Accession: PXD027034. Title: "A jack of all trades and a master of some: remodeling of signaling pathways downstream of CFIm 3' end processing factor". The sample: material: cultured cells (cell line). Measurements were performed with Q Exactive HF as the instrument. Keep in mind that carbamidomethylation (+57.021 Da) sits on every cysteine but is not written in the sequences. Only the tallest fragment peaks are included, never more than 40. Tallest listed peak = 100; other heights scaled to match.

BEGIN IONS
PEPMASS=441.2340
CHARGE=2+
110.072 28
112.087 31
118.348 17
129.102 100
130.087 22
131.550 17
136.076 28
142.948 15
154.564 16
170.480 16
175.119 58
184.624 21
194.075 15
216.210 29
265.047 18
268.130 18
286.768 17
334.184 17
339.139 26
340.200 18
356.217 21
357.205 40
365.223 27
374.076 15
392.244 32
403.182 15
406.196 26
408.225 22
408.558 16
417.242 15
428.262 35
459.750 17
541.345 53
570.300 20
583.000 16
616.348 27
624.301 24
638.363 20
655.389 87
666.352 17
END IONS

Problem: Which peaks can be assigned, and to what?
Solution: y1 +R = 175.119; b3 +KNL = 356.217; y4-H3PO4 = 428.262; y5-H3PO4 = 541.345; y6-H3PO4 = 655.389; p-H3PO4 2+ = 392.244; Imm-R-NH3 = 112.087

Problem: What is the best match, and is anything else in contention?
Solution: KNLALS[Phospho]R
Assignment confidence: 99%

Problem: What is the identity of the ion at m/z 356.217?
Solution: Peak m/z 356.217 -> b3: the first 3 residues (KNL), charge 1+.